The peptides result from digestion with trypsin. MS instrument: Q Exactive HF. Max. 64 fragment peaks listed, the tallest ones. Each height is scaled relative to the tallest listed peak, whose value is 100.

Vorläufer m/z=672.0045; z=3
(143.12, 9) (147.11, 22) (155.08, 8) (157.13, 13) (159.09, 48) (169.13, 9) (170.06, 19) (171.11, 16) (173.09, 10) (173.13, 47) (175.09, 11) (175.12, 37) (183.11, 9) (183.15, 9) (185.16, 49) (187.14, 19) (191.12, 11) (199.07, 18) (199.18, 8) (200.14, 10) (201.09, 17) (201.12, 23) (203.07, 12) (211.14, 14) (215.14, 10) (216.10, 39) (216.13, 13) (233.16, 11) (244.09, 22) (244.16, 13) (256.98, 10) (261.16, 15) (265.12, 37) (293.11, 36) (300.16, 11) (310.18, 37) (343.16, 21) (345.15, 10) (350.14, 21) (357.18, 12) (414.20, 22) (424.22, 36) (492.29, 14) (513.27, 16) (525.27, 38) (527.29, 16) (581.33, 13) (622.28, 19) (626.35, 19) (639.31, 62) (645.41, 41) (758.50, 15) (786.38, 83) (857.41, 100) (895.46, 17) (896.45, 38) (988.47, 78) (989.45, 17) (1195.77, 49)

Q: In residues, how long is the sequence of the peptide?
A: Number of residues: 18.

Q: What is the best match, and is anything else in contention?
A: IGINEVAESIMAFNTNYK - 0.99

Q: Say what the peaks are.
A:
a2: 143.12
y1: 147.11
b2: 171.11
int. AE-CO: 173.09
int. SI-CO: 173.13
int. SI-H2O: 183.11
int. AE: 201.09
int. SI: 201.12
int. NT: 216.10
int. NE: 244.09
y2: 310.18
int. NEV: 343.16
int. INE: 357.18
int. GINE: 414.20
y3: 424.22
y4: 525.27
b5: 527.29
y5-NH3: 622.28
b6: 626.35
y5: 639.31
y6: 786.38
y7: 857.41
b9-H2O: 895.46
b9-NH3: 896.45
y8: 988.47